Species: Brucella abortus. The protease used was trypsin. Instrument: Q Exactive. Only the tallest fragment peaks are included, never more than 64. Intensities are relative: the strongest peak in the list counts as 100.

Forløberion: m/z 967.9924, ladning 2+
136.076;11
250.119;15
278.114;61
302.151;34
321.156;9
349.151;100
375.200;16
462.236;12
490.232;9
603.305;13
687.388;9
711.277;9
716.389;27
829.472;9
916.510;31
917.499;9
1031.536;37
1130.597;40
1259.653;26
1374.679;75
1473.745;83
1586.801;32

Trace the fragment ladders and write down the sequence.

The neutral mass of the precursor (m/z 967.9924, 2+) is 1933.970 Da.

From a start of water plus a proton (19.018), the y ions read from the C-terminal end:
y? 375.200: +356.182 = an open gap
y? 490.232: +115.032 = D
y? 603.305: +113.073 = L/I
y? 716.389: +113.084 = L/I
y? 829.472: +113.083 = L/I
y? 916.510: +87.038 = S
y? 1031.536: +115.026 = D
y? 1130.597: +99.061 = V
y? 1259.653: +129.056 = E
y? 1374.679: +115.026 = D
y? 1473.745: +99.066 = V
Taking the last y ion from MH+ leaves 461.23 = an open gap

The b series goes from the N-terminus, and its starting value is a proton (1.007):
b2 278.114: +277.107 = possibly N + Y (order not shown)
b3 349.151: +71.037 = A
b4 462.236: +113.085 = L/I

So far the sequence reads {277.107}ALVDEVDSLLLD{356.182}, with masses in place of the unread parts. Any L could be I.

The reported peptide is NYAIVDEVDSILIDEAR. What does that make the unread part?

277.107: NY, 277.106 by calculation
356.182: EAR, 356.181 by calculation
Calculated mass 1933.963 Da; observed 1933.970 Da.

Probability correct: 0.99
Ions assigned: y3 (375.200), y4 (490.232), y5 (603.305), y6 (716.389), y7 (829.472), y8 (916.510), y9 (1031.536), y10 (1130.597), y11 (1259.653), y12 (1374.679), y13 (1473.745), b2 (278.114), b3 (349.151), b4 (462.236), a2 (250.119), a3 (321.156), Y immonium (136.076)